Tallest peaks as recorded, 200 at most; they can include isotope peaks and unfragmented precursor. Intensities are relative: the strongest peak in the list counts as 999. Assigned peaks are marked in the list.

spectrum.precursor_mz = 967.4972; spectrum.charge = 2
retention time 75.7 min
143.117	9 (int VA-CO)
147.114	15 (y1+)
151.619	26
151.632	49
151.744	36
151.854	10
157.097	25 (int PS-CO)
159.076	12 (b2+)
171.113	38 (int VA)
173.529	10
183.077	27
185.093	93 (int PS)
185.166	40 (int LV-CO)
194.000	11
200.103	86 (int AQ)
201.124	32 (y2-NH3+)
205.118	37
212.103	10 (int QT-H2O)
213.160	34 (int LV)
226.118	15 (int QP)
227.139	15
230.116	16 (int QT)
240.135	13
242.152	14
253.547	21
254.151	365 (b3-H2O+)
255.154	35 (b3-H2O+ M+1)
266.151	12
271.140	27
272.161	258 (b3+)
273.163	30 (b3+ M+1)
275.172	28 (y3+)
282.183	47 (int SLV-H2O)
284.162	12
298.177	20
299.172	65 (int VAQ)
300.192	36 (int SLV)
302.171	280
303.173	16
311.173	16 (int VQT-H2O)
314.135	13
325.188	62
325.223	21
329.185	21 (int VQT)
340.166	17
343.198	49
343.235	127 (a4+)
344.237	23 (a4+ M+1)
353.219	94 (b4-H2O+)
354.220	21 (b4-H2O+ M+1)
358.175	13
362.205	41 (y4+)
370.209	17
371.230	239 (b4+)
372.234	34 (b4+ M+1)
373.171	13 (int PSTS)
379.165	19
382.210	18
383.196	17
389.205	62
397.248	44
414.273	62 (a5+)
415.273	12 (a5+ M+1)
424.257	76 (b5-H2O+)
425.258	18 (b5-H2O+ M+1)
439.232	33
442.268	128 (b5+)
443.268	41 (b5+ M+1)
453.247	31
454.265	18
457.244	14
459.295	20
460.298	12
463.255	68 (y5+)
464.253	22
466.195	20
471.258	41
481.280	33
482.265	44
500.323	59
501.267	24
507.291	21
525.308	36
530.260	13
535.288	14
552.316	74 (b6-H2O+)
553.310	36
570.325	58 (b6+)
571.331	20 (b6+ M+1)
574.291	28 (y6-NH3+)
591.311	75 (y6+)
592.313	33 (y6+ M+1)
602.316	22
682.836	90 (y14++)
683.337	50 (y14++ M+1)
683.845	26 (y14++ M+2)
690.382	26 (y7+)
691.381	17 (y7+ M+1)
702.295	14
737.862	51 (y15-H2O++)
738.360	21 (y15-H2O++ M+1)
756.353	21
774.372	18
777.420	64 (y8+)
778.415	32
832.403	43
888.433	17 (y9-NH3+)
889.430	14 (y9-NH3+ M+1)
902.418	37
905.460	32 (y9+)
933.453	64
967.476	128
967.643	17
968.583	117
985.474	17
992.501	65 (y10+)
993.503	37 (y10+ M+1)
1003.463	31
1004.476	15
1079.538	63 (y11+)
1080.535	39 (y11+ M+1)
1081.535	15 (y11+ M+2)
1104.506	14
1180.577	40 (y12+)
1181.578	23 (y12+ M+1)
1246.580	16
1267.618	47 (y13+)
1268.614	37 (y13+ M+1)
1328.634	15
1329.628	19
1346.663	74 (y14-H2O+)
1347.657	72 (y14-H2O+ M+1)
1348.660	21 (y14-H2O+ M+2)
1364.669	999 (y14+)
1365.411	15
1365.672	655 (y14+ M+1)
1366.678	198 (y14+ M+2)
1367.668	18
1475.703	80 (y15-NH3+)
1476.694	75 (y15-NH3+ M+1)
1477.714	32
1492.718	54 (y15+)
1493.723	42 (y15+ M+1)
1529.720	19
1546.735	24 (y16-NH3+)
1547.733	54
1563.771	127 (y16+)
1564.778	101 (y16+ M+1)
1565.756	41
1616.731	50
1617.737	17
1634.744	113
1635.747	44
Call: ASLVAQPSTSSQSVQTSGAK - confident
Modifications: none
Theoretical neutral mass: 1932.9752 Da
Precursor error: +2.4 ppm
Matched intensity: 70%
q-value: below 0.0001
Species: Mus musculus
Order taken from the database: A1-S2, G18-A19

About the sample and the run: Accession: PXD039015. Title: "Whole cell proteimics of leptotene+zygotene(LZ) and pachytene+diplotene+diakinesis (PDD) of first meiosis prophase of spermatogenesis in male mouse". This one is from Mus musculus. Digestion protease: trypsin. Fragmentation: HCD; instrument: Q Exactive Plus.